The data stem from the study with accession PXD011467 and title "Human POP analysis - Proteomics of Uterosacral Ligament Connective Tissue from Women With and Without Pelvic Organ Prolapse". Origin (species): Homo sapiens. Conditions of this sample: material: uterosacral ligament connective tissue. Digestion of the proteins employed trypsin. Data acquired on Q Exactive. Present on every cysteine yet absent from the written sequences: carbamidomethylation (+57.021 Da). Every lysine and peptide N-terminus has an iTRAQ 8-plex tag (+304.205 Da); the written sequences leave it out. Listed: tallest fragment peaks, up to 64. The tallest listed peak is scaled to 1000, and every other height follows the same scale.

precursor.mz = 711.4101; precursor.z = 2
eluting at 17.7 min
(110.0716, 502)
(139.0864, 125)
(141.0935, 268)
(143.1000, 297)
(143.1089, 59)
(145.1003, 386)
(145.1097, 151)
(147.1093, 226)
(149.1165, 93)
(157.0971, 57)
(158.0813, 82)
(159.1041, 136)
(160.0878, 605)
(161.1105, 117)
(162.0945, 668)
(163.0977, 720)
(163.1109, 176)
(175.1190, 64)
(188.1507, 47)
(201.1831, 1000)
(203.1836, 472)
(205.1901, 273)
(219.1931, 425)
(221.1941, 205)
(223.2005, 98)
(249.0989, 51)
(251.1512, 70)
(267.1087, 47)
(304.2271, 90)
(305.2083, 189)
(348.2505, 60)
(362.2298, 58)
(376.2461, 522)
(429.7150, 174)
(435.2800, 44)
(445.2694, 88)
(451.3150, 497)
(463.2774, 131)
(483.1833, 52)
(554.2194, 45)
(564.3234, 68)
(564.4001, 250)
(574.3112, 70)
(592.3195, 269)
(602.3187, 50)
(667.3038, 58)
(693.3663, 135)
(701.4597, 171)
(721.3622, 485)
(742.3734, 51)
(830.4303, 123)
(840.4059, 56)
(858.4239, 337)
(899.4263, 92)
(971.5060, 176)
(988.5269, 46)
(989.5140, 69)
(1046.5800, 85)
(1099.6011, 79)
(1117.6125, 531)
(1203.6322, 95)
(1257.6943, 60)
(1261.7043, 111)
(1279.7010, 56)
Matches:
1. ASEEHLK | 0.99
Modified residues: only the fixed ones | Monoisotopic mass: 1420.8136 Da | Precursor mass error: -5.6 ppm | Share of listed intensity explained: 33% | Cleavages seen: 6 of 6 | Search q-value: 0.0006 | Precursor neutral mass: 1420.806 Da | Residues whose order the peaks leave open: none
Identified fragments:
(110.0716, 502) "imm H"
(139.0864, 125) "unknown"
(141.0935, 268) "unknown"
(143.1000, 297) "unknown"
(143.1089, 59) "unknown"
(145.1003, 386) "unknown"
(145.1097, 151) "unknown"
(147.1093, 226) "unknown"
(149.1165, 93) "unknown"
(157.0971, 57) "unknown"
(158.0813, 82) "unknown"
(159.1041, 136) "unknown"
(160.0878, 605) "unknown"
(161.1105, 117) "unknown"
(162.0945, 668) "unknown"
(163.0977, 720) "unknown"
(163.1109, 176) "unknown"
(175.1190, 64) "unknown"
(188.1507, 47) "unknown"
(201.1831, 1000) "unknown"
(203.1836, 472) "unknown"
(205.1901, 273) "unknown"
(219.1931, 425) "unknown"
(221.1941, 205) "unknown"
(223.2005, 98) "unknown"
(249.0989, 51) "unknown"
(251.1512, 70) "unknown"
(267.1087, 47) "unknown"
(304.2271, 90) "unknown"
(305.2083, 189) "unknown"
(348.2505, 60) "a1"
(362.2298, 58) "unknown"
(376.2461, 522) "b1"
(429.7150, 174) "b5²⁺"
(435.2800, 44) "a2"
(445.2694, 88) "b2-H2O"
(451.3150, 497) "y1"
(463.2774, 131) "b2"
(483.1833, 52) "int(SEEH)"
(554.2194, 45) "unknown"
(564.3234, 68) "a3"
(564.4001, 250) "y2"
(574.3112, 70) "b3-H2O"
(592.3195, 269) "b3"
(602.3187, 50) "unknown"
(667.3038, 58) "unknown"
(693.3663, 135) "a4"
(701.4597, 171) "y3"
(721.3622, 485) "b4"
(742.3734, 51) "unknown"
(830.4303, 123) "a5"
(840.4059, 56) "b5-H2O"
(858.4239, 337) "b5"
(899.4263, 92) "unknown"
(971.5060, 176) "b6"
(988.5269, 46) "unknown"
(989.5140, 69) "unknown"
(1046.5800, 85) "y6"
(1099.6011, 79) "unknown"
(1117.6125, 531) "unknown"
(1203.6322, 95) "unknown"
(1257.6943, 60) "unknown"
(1261.7043, 111) "unknown"
(1279.7010, 56) "unknown"